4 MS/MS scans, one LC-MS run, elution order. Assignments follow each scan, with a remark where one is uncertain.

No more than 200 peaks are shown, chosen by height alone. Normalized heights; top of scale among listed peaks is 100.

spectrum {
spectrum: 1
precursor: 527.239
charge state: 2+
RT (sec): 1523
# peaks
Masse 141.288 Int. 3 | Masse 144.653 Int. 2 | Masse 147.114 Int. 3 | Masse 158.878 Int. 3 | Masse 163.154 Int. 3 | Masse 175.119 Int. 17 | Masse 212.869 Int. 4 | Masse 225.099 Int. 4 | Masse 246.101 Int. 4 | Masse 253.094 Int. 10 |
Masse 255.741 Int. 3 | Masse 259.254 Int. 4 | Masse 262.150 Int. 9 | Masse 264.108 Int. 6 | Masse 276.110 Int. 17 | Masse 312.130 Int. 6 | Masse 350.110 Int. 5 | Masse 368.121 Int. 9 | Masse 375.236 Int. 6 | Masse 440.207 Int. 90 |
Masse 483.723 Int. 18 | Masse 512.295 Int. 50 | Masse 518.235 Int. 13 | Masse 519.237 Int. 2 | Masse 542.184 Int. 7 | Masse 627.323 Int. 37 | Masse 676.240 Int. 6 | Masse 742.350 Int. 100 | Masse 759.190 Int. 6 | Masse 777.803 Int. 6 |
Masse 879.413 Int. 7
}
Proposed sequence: unknown

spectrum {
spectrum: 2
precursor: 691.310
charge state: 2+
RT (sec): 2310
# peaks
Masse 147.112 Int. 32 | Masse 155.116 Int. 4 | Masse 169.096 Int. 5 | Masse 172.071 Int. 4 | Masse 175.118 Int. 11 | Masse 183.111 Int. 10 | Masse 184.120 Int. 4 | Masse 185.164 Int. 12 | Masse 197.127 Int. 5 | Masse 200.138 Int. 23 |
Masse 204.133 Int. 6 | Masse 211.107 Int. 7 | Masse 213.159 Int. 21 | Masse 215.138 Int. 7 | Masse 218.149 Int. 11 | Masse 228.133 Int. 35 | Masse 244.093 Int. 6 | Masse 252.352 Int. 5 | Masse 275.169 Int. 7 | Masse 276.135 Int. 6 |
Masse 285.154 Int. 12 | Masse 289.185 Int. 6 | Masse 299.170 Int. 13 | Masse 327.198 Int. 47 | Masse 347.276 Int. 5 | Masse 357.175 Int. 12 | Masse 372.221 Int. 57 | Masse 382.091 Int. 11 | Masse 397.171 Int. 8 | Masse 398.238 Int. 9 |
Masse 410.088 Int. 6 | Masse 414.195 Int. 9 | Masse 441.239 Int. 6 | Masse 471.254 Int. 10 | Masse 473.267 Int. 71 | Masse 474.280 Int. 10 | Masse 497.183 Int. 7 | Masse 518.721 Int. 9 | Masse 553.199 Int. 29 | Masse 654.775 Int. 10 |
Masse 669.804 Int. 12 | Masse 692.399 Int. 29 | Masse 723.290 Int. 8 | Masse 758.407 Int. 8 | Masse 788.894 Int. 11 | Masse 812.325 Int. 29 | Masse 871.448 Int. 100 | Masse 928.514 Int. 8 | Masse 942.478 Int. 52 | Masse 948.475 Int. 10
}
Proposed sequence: not identified

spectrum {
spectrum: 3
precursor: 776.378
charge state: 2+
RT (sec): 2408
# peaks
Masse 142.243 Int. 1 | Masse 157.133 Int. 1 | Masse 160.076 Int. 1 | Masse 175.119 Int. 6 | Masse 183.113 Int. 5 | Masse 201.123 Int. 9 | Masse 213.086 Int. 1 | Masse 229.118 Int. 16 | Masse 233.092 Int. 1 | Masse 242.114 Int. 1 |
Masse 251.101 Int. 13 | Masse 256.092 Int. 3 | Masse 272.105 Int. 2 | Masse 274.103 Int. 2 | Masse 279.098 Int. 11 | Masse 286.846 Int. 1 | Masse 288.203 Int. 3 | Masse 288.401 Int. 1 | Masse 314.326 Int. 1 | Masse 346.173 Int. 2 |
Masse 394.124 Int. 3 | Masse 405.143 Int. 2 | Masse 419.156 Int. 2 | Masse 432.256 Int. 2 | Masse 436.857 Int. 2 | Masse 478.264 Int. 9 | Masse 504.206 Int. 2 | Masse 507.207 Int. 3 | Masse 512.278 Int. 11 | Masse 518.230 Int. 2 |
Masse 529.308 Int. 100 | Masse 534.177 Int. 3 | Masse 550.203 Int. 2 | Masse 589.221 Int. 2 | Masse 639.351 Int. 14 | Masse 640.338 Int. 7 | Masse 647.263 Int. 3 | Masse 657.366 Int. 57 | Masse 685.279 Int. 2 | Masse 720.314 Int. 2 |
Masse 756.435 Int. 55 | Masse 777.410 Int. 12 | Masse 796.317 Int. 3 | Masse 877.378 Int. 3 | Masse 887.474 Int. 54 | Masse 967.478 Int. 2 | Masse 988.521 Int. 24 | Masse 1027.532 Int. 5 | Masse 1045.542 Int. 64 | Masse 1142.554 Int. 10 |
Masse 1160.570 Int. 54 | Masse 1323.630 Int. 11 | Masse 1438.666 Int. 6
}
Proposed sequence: unidentified

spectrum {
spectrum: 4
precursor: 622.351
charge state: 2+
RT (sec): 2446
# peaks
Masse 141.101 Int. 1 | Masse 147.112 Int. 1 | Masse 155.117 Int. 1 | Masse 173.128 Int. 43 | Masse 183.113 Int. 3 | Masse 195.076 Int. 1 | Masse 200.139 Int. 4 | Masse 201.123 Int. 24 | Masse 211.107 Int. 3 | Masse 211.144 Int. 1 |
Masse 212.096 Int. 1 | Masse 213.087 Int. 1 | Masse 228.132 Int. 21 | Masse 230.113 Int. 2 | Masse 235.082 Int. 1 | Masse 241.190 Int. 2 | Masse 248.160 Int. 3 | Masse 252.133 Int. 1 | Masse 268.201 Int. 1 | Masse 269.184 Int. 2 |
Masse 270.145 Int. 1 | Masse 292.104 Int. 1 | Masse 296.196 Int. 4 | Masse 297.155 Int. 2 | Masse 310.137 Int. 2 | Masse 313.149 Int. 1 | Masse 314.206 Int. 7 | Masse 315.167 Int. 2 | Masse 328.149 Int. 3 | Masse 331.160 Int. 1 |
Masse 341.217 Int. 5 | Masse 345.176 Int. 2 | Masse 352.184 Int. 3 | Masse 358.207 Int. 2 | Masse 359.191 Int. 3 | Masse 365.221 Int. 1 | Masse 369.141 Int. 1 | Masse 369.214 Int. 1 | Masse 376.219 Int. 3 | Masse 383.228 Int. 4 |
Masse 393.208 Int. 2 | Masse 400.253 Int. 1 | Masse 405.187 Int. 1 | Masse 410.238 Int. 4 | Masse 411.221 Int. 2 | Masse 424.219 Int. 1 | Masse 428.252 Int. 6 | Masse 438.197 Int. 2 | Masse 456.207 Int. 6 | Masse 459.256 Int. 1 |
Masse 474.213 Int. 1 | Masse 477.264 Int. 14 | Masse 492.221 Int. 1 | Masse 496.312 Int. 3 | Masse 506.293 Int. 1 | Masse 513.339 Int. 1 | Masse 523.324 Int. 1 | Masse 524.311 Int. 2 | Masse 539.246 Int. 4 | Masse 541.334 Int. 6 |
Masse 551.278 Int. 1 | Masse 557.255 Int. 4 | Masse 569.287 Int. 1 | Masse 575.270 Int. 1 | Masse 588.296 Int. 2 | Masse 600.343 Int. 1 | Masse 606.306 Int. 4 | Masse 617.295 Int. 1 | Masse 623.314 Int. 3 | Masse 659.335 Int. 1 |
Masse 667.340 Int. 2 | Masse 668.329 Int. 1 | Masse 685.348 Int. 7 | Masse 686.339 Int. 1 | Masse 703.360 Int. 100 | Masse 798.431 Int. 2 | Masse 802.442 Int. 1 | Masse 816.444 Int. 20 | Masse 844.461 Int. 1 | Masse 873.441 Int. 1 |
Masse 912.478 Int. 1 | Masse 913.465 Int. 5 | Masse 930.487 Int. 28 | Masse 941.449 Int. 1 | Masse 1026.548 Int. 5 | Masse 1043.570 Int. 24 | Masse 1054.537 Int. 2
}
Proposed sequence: TVINVPSSLDAK [0.90]
Calculated mass: 1242.6820 Da
Explained intensity: 49%
Backbone bonds with an ion: 7 of 11
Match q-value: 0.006
Residues whose order the peaks leave open: T1-V2, P6-S8, L9-D10
Matched peaks: 147.112: y1; 173.128: a2; 183.113: b2-H2O; 200.139: y2-H2O; 201.123: b2; 228.132: int IN; 296.196: b3-H2O; 314.206: b3; 315.167: y3-H2O; 359.191: y7^2+; 400.253: a4; 410.238: b4-H2O; 411.221: b4-NH3; 428.252: b4; 798.431: b8; 816.444: y8; 912.478: y9-H2O; 913.465: y9-NH3; 930.487: y9; 1026.548: b10; 1043.570: y10

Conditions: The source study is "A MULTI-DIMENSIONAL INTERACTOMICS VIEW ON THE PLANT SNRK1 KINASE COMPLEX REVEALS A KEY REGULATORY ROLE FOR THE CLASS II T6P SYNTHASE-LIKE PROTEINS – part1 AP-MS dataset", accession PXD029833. Species sampled: Arabidopsis thaliana. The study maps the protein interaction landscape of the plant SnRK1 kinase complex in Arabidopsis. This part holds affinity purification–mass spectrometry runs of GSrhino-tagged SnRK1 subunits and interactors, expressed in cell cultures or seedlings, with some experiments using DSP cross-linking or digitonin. GSrhino tag affinity purification on IgG magnetic beads from total protein extracts (some with DSP cross-linking or digitonin, or TAP), on-bead or in-solution Trypsin/Lys-C digestion, label-free LC-MS/MS on LTQ Orbitrap Velos or Q Exactive. Digestion protease: trypsin.